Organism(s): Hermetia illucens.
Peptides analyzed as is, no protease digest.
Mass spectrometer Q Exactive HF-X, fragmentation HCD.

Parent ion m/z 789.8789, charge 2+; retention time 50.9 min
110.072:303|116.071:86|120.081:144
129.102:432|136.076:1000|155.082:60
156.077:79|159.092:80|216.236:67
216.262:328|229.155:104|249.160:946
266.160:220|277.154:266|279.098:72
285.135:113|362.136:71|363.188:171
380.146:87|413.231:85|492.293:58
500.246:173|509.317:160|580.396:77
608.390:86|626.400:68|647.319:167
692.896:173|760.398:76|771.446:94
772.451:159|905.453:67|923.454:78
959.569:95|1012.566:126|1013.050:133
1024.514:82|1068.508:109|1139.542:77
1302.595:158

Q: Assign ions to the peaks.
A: 110.072: immonium H | 120.081: immonium F | 136.076: immonium Y | 249.160: a(2) | 266.160: int. HK | 277.154: b(2) | 279.098: int. YD | 285.135: int. FH | 362.136: int. YDT-H2O | 363.188: y(3) | 380.146: int. YDT | 413.231: int. FHK | 500.246: y(4) | 647.319: y(5) | 760.398: y(6) | 905.453: y(7)-H2O | 923.454: y(7) | 1024.514: y(8) | 1139.542: y(9) | 1302.595: y(10)

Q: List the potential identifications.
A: YIYDTYIFHKSE [0.99]